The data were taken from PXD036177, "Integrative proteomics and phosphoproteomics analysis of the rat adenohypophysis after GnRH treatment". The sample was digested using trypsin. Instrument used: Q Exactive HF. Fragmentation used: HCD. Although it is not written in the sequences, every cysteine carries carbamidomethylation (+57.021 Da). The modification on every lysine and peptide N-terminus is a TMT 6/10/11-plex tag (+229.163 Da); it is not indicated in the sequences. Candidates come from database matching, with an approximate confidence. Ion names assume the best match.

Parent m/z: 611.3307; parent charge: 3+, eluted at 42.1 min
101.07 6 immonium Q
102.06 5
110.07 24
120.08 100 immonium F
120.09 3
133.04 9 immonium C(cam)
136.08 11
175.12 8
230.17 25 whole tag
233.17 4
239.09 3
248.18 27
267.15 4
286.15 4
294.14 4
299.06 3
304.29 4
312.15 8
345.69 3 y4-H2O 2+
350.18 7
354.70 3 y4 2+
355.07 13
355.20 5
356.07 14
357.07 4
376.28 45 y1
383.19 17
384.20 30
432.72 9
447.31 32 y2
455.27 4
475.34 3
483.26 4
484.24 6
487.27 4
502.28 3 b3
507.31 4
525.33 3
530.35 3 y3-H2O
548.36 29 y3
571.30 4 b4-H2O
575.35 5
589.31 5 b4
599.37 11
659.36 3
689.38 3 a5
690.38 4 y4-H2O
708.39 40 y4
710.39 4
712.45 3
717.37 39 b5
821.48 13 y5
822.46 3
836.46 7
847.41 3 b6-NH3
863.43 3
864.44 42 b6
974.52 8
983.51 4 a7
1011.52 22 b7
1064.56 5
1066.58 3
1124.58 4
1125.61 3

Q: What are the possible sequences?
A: {"TNGSQFFICTAK": "99%"}

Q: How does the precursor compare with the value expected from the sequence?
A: The computed m/z is 611.3307; the error is therefore -0.1 ppm.

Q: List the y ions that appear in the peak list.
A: y1, y2, y3, y4 and y5.

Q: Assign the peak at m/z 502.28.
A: At m/z 502.28: b3, corresponding to the first 3 residues (TNG), charge 1+.